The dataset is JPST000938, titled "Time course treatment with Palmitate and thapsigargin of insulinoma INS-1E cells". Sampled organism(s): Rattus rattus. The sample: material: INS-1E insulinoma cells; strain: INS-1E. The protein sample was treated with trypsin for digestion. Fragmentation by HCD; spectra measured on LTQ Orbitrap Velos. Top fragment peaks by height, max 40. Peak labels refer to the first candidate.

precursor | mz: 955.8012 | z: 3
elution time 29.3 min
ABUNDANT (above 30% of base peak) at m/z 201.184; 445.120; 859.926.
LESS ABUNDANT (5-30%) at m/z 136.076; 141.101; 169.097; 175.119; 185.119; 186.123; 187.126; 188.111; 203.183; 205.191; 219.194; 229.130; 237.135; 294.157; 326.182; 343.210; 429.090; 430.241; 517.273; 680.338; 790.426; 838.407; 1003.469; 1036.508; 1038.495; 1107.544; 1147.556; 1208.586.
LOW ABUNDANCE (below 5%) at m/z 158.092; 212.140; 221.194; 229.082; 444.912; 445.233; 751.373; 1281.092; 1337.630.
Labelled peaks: y1+ (175.119); y3+ (343.210); y4+ (430.241); y5+ (517.273); y6+ (680.338); y7+ (751.373); y8+ (838.407); y10+ (1036.508); y11+ (1107.544); y12+ (1208.586); y13+ (1337.630); y17++ (859.926); y22++ (1038.495); b2+ (229.082); b4+ (790.426); b9+ (1147.556); y1-NH3+ (158.092); y2-NH3+ (229.130); y3-NH3+ (326.182); internal-AP-CO (141.101); internal-AP (169.097); imm Y (136.076)
Call: (+42.01)-ADK(+304.21)EAGGGDAGPRETAPTSAYSSPAR
Match probability: 0.99
Competing matches: none in contention
PTMs: acetylation on the N-terminus and an iTRAQ 8-plex tag on K3
Elemental formula: C112[13C]7H189N36[15N]O45
Precursor error: -0.9 ppm
Cleavages seen: 14 of 25
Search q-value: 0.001